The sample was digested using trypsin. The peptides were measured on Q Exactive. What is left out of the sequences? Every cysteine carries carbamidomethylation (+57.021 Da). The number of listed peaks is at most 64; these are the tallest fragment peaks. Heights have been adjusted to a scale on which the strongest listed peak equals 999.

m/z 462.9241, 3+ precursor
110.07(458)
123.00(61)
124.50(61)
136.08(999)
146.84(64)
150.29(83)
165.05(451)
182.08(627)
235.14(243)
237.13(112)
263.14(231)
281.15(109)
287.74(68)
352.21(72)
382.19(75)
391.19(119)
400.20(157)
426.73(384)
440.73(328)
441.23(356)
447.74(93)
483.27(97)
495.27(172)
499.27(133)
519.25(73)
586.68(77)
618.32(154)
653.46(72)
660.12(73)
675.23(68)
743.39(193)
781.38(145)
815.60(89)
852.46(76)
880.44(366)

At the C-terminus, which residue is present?
Tyrosine [Y].

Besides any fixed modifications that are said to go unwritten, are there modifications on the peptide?
No reportable modification.

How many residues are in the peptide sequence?
Its length is 11 residues.

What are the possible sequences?
VYVHPFHLLVY (0.98)

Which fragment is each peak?
110.07 Imm-H
136.08 Imm-Y
182.08 y1
235.14 a2
237.13 internal-VH
263.14 b2
281.15 y2
382.19 internal-HPF
400.20 internal-YVH
440.73 b7(2+)
441.23 b7(2+) 13C
495.27 internal-PFHL
499.27 b4
519.25 internal-HPFH
743.39 b6
852.46 a7
880.44 b7

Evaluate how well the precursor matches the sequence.
Theoretical m/z 462.9238; mass error +0.6 ppm.